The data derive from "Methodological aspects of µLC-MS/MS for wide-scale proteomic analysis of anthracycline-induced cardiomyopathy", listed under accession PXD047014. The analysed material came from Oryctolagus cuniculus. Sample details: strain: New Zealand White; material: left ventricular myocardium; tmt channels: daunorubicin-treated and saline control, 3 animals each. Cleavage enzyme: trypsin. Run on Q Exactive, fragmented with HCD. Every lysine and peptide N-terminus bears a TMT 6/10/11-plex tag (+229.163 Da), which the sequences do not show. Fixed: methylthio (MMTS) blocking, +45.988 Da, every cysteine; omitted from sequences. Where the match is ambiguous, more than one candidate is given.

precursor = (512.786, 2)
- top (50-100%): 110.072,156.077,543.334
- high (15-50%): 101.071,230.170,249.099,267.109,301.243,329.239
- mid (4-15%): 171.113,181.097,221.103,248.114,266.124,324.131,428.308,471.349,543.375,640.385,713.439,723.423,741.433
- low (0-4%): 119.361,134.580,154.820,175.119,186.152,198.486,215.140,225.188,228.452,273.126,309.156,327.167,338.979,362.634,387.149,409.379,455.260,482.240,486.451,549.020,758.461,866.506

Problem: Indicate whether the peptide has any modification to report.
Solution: No, none.

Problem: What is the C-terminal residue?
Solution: It is histidine (H).

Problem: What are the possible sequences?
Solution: VVDPTQH (firm, 99%)

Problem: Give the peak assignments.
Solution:
101.07	immonium Q
110.07	immonium H
156.08	y1
230.17	tag ion
266.12	y2-H2O
267.11	y2-NH3
301.24	a1
309.16	int. PTQ-H2O
327.17	int. PTQ
329.24	b1
428.31	b2
482.24	y4
543.33	b3
640.39	b4
713.44	a5
723.42	b5-H2O
741.43	b5

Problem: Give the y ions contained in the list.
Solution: y1 and y4.

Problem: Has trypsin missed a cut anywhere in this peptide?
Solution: Zero.

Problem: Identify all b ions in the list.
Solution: b1, b2, b3, b4 and b5.

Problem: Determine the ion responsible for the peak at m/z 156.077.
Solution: Peak at m/z 156.077, assigned y1: the last residue (H), charge 1+.